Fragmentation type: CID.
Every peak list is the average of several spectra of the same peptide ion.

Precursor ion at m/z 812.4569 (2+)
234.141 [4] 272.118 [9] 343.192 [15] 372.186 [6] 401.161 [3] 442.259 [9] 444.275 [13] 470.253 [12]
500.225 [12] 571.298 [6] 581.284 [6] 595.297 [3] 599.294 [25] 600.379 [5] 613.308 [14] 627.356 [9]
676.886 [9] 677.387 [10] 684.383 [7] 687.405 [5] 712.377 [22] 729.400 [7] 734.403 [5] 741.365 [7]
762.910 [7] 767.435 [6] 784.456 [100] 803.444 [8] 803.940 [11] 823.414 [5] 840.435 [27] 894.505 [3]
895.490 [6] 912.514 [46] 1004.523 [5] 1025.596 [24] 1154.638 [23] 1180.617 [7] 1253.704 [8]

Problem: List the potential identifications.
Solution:
- VGDVVELQPSRPISK - 99%

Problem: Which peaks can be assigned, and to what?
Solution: y2 at 234.141; y4 at 444.275; y5 at 600.379; y6 at 687.405; y7 at 784.456; y8 at 912.514; y9 at 1025.596; y10 at 1154.638; y11 at 1253.704; y11^2+ at 627.356; y12^2+ at 676.886; y13^2+ at 734.403; y14^2+ at 762.910; b3 at 272.118; b5 at 470.253; b6 at 599.294; b7 at 712.377; b8 at 840.435; b11 at 1180.617; y7-NH3 at 767.435; y8-H2O at 894.505; y8-NH3 at 895.490; b6-H2O at 581.284; b8-NH3 at 823.414; a5 at 442.259; a6 at 571.298; a7 at 684.383; parent-H2O^2+ at 803.444; parent-NH3^2+ at 803.940; y12^2+ isotope at 677.387

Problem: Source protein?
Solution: Small ribosomal subunit protein uS17c (RPS17, Q9TJN6), residues 82 to 96.

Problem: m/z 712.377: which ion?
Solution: You are looking at b7 at m/z 712.377, which corresponds to the first 7 residues (VGDVVEL), charge 1+.